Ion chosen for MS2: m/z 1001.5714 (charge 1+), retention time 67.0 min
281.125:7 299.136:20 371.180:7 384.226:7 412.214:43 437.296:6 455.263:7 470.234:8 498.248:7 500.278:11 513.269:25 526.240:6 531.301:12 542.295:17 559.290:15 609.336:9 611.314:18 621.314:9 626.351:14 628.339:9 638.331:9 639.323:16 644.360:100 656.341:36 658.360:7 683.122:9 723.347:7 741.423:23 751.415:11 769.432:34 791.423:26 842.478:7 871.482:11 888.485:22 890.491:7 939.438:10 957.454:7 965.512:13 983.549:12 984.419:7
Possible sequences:
- LPFPSNITL, 99%
Monoisotopic mass: 1000.5593 Da; Mass error: +4.8 ppm; Matched intensity: 68%; Bond coverage: 7 of 8; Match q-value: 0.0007; Source protein: Telomerase protein component 1 (TEP1, Q99973); Precursor neutral mass: 1000.564 Da
Fragment annotation:
281.125 7 internal-PSN-H2O
299.136 20 internal-PSN
371.180 7 unassigned
384.226 7 unassigned
412.214 43 internal-PSNI
437.296 6 unassigned
455.263 7 b4
470.234 8 unassigned
498.248 7 unassigned
500.278 11 unassigned
513.269 25 internal-PSNIT
526.240 6 unassigned
531.301 12 unassigned
542.295 17 b5
559.290 15 unassigned
609.336 9 unassigned
611.314 18 unassigned
621.314 9 unassigned
626.351 14 y6-H2O
628.339 9 a6
638.331 9 b6-H2O
639.323 16 b6-NH3
644.360 100 y6
656.341 36 b6
658.360 7 unassigned
683.122 9 unassigned
723.347 7 unassigned
741.423 23 a7
751.415 11 b7-H2O
769.432 34 b7
791.423 26 y7
842.478 7 unassigned
871.482 11 unassigned
888.485 22 y8
890.491 7 unassigned
939.438 10 unassigned
957.454 7 unassigned
965.512 13 unassigned
983.549 12 precursor-H2O
984.419 7 unassigned

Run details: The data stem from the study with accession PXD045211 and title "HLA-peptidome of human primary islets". Sampled organism(s): Homo sapiens. Conditions of this sample: material: pancreatic islets; clinical group: non-diabetic donor; treatment: none (untreated); extract: HLA class I-bound peptides (W6/32 immunoprecipitation). The peptides were analyzed without enzymatic digestion. Acquired on timsTOF SCP.